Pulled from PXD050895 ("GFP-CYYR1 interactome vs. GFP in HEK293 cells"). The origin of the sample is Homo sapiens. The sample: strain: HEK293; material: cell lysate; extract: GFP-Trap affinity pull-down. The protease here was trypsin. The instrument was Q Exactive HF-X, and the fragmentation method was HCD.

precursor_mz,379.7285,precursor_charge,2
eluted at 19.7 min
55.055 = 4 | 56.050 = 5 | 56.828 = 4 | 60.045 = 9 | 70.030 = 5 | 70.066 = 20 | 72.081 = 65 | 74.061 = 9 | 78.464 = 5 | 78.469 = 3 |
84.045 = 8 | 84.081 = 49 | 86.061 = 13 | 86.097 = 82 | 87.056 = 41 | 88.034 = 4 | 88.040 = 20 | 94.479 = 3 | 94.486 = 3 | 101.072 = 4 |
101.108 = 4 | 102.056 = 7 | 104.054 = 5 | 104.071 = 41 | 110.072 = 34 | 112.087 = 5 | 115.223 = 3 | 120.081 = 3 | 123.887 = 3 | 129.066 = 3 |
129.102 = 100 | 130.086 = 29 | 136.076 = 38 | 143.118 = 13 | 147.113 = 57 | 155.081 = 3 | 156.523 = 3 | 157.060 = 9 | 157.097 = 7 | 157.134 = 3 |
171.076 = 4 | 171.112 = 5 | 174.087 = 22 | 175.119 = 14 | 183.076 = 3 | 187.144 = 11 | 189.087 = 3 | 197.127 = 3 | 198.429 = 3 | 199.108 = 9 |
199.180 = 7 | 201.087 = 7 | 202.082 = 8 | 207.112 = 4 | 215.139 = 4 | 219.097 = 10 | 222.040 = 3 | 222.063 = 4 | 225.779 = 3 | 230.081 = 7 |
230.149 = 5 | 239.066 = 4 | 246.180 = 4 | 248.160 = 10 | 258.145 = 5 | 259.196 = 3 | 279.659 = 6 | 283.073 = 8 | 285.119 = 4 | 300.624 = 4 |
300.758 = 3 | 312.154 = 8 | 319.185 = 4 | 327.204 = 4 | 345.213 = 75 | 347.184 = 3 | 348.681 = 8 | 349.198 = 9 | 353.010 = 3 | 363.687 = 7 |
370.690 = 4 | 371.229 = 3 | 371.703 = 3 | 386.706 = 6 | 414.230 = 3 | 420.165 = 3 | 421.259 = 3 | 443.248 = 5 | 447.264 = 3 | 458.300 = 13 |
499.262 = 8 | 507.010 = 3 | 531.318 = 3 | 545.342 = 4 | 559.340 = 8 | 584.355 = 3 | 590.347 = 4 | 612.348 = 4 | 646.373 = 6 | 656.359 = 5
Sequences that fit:
1) GAVRDLK, leaning, 65%
Marked peaks:
  147.113 y1+
  129.066 b2+
  499.262 b5+
  612.348 b6+
  129.102 y1-H2O+
  130.086 y1-NH3+
  101.072 a2+
  584.355 a6+
  72.081 imm(V)
  84.081 imm(K-NH3)
  86.097 imm(L/I)
  88.040 imm(D)
  101.108 imm(K)
  112.087 imm(R-NH3)